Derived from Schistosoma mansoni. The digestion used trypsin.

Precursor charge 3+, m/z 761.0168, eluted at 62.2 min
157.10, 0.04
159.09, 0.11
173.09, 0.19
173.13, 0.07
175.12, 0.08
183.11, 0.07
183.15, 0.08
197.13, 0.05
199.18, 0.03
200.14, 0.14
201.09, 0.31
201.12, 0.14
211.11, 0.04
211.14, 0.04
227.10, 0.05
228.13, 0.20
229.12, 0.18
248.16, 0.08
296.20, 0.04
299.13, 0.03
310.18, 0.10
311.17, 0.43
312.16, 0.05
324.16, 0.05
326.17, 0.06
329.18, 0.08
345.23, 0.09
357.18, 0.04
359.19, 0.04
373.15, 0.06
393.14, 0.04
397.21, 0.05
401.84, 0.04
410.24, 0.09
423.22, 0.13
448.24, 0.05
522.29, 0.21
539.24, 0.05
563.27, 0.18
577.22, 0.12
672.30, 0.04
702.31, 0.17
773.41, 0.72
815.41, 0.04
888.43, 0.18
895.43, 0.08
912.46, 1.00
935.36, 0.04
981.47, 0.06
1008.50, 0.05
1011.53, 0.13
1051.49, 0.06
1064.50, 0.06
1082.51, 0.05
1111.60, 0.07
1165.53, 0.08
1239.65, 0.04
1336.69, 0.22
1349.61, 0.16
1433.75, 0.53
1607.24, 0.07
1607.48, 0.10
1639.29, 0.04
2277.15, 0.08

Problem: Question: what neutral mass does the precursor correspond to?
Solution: 2280.029 Da; that is (m/z − 1.00728) times 3.

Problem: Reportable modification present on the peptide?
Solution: Yes, as follows: oxidation on M8.

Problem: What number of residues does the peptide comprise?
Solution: It contains 20 residues.

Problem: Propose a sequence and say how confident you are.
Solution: AEVGEWIM[+15.9949]PSNYDPIDAETK
Certainty: firm

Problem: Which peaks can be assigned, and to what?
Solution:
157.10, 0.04 unassigned
159.09, 0.11 imm(W)
173.09, 0.19 a2
173.13, 0.07 unassigned
175.12, 0.08 unassigned
183.11, 0.07 unassigned
183.15, 0.08 unassigned
197.13, 0.05 unassigned
199.18, 0.03 unassigned
200.14, 0.14 unassigned
201.09, 0.31 b2
201.12, 0.14 unassigned
211.11, 0.04 unassigned
211.14, 0.04 unassigned
227.10, 0.05 unassigned
228.13, 0.20 unassigned
229.12, 0.18 unassigned
248.16, 0.08 y2
296.20, 0.04 unassigned
299.13, 0.03 internal-PSN
310.18, 0.10 unassigned
311.17, 0.43 unassigned
312.16, 0.05 unassigned
324.16, 0.05 unassigned
326.17, 0.06 internal-DPI
329.18, 0.08 unassigned
345.23, 0.09 unassigned
357.18, 0.04 b4
359.19, 0.04 y3-H2O
373.15, 0.06 internal-GEW
393.14, 0.04 internal-NYD
397.21, 0.05 internal-PIDA
401.84, 0.04 unassigned
410.24, 0.09 unassigned
423.22, 0.13 unassigned
448.24, 0.05 y4
522.29, 0.21 unassigned
539.24, 0.05 unassigned
563.27, 0.18 y5
577.22, 0.12 internal-PSNYD
672.30, 0.04 b6
702.31, 0.17 unassigned
773.41, 0.72 y7
815.41, 0.04 unassigned
888.43, 0.18 y8
895.43, 0.08 unassigned
912.46, 1.00 unassigned
935.36, 0.04 unassigned
981.47, 0.06 unassigned
1008.50, 0.05 unassigned
1011.53, 0.13 unassigned
1051.49, 0.06 y9
1064.50, 0.06 unassigned
1082.51, 0.05 unassigned
1111.60, 0.07 unassigned
1165.53, 0.08 y10
1239.65, 0.04 unassigned
1336.69, 0.22 unassigned
1349.61, 0.16 y12
1433.75, 0.53 unassigned
1607.24, 0.07 unassigned
1607.48, 0.10 unassigned
1639.29, 0.04 unassigned
2277.15, 0.08 unassigned
Probably mixed in: NLTVFNGTPPEVVPHFADVAR (3+, m/z 760.73): y1 175.12 | b2 228.13 | b3 329.18 | y3 345.23 | y8 912.46 | y9 1011.53 | y11 1239.65 | y13 1433.75